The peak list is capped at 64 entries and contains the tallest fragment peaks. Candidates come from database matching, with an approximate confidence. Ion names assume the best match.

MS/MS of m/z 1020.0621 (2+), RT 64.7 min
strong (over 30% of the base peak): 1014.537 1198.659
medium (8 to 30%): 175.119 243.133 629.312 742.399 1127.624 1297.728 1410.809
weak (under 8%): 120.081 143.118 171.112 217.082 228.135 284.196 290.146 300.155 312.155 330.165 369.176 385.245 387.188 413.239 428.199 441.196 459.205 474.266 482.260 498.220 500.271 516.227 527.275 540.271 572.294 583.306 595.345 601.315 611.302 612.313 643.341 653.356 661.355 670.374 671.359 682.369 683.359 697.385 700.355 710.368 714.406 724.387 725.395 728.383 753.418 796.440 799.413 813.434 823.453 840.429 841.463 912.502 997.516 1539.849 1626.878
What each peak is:
| m/z | ion |
|---|---|
| 175.119 | y1 |
| 290.146 | y2 |
| 474.266 | y4 |
| 1014.537 | y9 |
| 1127.624 | y10 |
| 1198.659 | y11 |
| 1297.728 | y12 |
| 1410.809 | y13 |
| 1539.849 | y14 |
| 1626.878 | y15 |
| 171.112 | b2 |
| 284.196 | b3 |
| 413.239 | b4 |
| 500.271 | b5 |
| 629.312 | b6 |
| 742.399 | b7 |
| 841.463 | b8 |
| 912.502 | b9 |
| 997.516 | y9-NH3 |
| 482.260 | b5-H2O |
| 611.302 | b6-H2O |
| 724.387 | b7-H2O |
| 823.453 | b8-H2O |
| 143.118 | a2 |
| 385.245 | a4 |
| 601.315 | a6 |
| 714.406 | a7 |
| 217.082 | int ES |
| 243.133 | int IE |
| 300.155 | int ALD |
| 312.155 | int IES-H2O |
| 330.165 | int IES |
| 428.199 | int PAMQ |
| 459.205 | int IESE |
| 612.313 | int PAMQLA |
Hits: {"GIIESELVAIPAMQLALDR": 0.99}
Mods: none; Chemical formula: C90H155N23O28S; Theoretical neutral mass: 2038.1133 Da; Precursor mass error: -1.8 ppm; Matched intensity: 79%; Bonds covered: 12 of 18; Order not fixed by the main ion series: G1-I2, P11-L15, A16-L17

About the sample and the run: Proteins were subjected to digestion with trypsin. These are HCD spectra acquired on Q Exactive.